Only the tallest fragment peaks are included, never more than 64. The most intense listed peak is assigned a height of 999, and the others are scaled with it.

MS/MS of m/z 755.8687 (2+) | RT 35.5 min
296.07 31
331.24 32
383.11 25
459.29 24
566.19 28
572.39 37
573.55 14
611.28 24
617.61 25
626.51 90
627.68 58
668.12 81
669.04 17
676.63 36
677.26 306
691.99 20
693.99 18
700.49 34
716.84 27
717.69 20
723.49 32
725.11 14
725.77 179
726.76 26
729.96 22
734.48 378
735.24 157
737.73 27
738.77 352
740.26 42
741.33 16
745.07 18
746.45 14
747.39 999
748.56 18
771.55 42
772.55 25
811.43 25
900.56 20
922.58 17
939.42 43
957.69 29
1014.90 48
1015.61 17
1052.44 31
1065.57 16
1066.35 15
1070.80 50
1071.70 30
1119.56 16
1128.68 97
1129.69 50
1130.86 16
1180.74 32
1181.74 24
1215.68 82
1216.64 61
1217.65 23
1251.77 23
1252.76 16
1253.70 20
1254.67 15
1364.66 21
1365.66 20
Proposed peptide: [Carbamyl]-DHSGGNEAQLQALK (confidence 0.85)
PTMs: carbamylation on the N-terminus
Molecular formula: C61H99N21O24
Monoisotopic mass: 1509.7172 Da
Precursor error: +3.7 ppm
Explained intensity: 31%
Bond coverage: 11 of 13
Observed mass: 1509.723 Da
Order not shown by the fragments: G4-N6
Peak labels:
296.07	b2
331.24	y3
383.11	b3
459.29	y4
572.39	y5
573.55	y5 isotope
611.28	b6
626.51	b12++
668.12	y13-H2O++
677.26	y13++
700.49	y6
740.26	b7
741.33	b7 isotope
771.55	y7
772.55	y7 isotope
811.43	b8
900.56	y8
939.42	b9
1052.44	b10
1128.68	y11
1129.69	y11 isotope
1215.68	y12
1216.64	y12 isotope
1364.66	b13
1365.66	b13 isotope

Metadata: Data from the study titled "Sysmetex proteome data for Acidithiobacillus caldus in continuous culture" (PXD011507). The sample was taken from Acidithiobacillus caldus. The peptides come from proteins digested with trypsin. MS/MS on LTQ Orbitrap Elite, fragmentation by CID. Fragment m/z values are accurate only to about 0.5.